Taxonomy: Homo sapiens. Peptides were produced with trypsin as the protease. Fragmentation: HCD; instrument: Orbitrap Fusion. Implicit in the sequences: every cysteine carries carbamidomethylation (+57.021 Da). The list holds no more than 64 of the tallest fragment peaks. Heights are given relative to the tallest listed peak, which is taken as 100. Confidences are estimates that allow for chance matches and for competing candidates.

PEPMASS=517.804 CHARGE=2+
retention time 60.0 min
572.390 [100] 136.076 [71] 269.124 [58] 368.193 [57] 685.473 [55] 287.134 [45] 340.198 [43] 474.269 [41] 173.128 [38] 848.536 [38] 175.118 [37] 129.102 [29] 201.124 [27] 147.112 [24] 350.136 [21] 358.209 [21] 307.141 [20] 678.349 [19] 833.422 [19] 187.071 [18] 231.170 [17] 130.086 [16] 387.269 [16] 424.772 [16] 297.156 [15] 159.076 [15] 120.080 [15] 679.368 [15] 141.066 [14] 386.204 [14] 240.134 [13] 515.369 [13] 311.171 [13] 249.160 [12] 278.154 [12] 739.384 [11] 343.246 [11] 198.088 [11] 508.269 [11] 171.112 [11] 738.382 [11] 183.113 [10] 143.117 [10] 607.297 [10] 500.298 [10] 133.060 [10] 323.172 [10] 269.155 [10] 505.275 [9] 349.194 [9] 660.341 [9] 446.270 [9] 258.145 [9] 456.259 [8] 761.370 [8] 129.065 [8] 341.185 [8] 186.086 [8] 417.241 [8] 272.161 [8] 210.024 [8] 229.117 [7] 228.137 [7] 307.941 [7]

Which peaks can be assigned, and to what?
* 175.12 = y1
* 387.27 = y3
* 515.37 = y4
* 572.39 = y5
* 685.47 = y6
* 343.25 = y6++
* 848.54 = y7
* 424.77 = y7++
* 187.07 = b2
* 350.14 = b3
* 159.08 = a2
* 136.08 = imm Y

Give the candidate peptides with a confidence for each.
GEYLGKLVR - 99%

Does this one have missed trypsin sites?
It contains 1, located after K6.

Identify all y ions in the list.
y1, y3, y4, y5, y6 and y7.